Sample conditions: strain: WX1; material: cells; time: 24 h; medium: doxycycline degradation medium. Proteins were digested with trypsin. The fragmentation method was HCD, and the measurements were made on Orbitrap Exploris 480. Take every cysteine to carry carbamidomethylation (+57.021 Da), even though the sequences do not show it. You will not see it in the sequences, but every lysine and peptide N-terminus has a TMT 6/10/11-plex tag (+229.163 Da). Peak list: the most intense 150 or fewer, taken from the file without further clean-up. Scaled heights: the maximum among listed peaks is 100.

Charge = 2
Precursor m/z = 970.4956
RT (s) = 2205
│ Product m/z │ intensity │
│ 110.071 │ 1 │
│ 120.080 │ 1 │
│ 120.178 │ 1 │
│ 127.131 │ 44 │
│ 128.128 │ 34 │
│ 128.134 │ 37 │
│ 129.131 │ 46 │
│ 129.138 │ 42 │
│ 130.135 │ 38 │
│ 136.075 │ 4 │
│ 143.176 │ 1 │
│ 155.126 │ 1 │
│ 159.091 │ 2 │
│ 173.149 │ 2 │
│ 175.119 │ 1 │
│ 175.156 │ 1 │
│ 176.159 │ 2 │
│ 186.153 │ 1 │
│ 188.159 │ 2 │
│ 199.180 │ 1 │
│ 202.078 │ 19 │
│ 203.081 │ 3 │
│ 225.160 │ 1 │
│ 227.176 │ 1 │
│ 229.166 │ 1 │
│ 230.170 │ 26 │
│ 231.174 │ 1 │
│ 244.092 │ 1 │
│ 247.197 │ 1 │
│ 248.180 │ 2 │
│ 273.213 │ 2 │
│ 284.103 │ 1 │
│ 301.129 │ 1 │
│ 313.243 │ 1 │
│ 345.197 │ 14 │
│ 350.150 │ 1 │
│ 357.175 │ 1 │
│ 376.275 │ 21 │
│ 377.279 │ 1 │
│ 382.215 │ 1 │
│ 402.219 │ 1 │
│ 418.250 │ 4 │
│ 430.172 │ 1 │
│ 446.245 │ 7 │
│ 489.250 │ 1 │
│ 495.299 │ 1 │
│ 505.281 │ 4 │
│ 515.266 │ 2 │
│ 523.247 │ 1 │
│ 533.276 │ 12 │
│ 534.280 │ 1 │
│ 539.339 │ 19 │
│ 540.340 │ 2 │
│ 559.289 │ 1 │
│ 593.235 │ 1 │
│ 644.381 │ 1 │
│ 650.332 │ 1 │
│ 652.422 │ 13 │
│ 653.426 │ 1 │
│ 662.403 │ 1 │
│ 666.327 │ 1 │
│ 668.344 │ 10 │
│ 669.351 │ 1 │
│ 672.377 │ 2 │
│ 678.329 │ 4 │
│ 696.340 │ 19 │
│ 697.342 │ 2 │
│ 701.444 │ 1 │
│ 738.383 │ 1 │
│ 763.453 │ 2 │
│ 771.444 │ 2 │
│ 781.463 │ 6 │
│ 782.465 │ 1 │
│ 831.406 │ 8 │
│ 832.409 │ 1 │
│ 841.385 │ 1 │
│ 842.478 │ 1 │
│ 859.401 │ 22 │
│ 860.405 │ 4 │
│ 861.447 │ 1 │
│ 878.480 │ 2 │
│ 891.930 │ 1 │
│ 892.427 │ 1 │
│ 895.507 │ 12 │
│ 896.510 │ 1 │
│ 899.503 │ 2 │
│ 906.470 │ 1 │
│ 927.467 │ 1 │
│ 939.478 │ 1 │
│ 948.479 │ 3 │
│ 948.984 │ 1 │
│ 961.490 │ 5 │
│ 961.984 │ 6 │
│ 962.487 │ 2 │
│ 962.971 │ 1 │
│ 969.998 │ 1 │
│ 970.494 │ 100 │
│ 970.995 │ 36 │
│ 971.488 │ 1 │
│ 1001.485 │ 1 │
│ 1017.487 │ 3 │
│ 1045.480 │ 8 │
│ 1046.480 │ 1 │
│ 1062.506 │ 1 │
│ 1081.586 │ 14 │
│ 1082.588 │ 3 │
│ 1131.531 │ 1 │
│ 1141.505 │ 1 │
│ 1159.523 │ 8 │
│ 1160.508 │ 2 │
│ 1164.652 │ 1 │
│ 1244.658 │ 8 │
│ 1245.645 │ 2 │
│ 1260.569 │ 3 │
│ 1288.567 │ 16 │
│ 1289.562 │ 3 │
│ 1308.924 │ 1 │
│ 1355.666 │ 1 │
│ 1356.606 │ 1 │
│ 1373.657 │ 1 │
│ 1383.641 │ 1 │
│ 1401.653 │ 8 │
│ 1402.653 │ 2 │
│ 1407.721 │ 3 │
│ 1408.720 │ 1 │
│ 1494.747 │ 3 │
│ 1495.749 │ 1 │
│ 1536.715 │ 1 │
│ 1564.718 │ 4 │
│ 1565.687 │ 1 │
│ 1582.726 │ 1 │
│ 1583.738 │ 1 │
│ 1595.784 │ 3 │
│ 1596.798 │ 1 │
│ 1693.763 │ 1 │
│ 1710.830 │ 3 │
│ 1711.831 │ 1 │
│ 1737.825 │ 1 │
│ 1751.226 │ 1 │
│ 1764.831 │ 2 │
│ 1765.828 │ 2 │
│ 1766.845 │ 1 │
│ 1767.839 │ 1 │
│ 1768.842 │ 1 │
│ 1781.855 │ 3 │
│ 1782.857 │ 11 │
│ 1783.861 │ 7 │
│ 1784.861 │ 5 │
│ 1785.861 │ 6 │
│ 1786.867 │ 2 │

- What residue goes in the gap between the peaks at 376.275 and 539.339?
  The observed gap, 163.064, agrees with the residue mass of tyrosine (Y), 163.063.

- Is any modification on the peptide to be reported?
  No reportable modification.

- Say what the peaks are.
  376.275 y1 +K, 539.339 y2 +Y, 652.422 y3 +L, 781.463 y4 +E, 895.507 y5 +N, 1081.586 y6 +W, 1244.658 y7 +Y, 1407.721 y8 +Y, 1494.747 y9 +S, 1595.784 y10 +T, 345.197 b1 +D, 446.245 b2 +T, 533.276 b3 +S, 696.340 b4 +Y, 859.401 b5 +Y, 1045.480 b6 +W, 1159.523 b7 +N, 1288.567 b8 +E, 1401.653 b9 +L, 1564.718 b10 +Y, 763.453 y4-H2O, 878.480 y5-NH3, 515.266 b3-H2O, 678.329 b4-H2O, 841.385 b5-H2O, 1141.505 b7-H2O, 1383.641 b9-H2O, 418.250 a2, 505.281 a3, 668.344 a4, 831.406 a5, 1017.487 a6, 1131.531 a7, 1260.569 a8, 1373.657 a9, 1536.715 a10, 961.490 parent-H2O++, 970.494 parent++, 244.092 int. NE, 301.129 int. WN, 350.150 int. YW, 357.175 int. NEL, 430.172 int. WNE, 593.235 int. YWNE, 136.075 Y immonium, 159.091 W immonium, 230.170 cleaved tag, 127.131 reporter ion, 128.128 reporter ion, 128.134 reporter ion, 129.131 reporter ion, 129.138 reporter ion, 130.135 reporter ion, 231.174 cleaved tag 13C, 377.279 y1 13C, 534.280 b3 13C, 540.340 y2 13C, 653.426 y3 13C, 669.351 a4 13C, 697.342 b4 13C, 782.465 y4 13C, 832.409 a5 13C, 860.405 b5 13C, 896.510 y5 13C, 961.984 parent-H2O++ 13C, 962.487 parent-H2O++ 13C2, 970.995 parent++ 13C, 1046.480 b6 13C, 1082.588 y6 13C, 1289.562 b8 13C, 1402.653 b9 13C, 1408.720 y8 13C, 1495.749 y9 13C, 1596.798 y10 13C

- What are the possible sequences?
  #1 DTSYYWNELYK [0.99]

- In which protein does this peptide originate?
  Decarboxylase (AOB46_17755, A0A0N0IUN8, Chryseobacterium indologenes), residues 231 to 241; the same sequence is also encoded elsewhere (other genes: 1).